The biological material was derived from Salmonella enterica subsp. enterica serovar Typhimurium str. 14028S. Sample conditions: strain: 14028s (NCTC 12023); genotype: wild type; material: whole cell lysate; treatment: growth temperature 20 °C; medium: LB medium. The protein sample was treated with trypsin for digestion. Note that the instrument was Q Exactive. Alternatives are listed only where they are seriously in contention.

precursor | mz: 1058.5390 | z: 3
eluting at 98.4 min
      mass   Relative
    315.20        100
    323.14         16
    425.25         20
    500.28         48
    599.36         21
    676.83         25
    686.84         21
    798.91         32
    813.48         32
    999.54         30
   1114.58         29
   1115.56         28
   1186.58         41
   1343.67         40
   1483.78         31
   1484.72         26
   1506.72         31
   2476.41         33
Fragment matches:
315.20,y3
500.28,y5
599.36,y6
813.48,y8
999.54,y10
1114.58,y11
1343.67,y13
1506.72,y14
1186.58,b11
798.91,b15^2
425.25,y4-H2O
676.83,b13-H2O^2
Putative IDs:
  VLENAEGDRTTPSIIAYTQDGETLVGQPAK, 90%
PTMs: none; Monoisotopic mass: 3172.5888 Da; Explained intensity: 74%; Observed mass: 3172.595 Da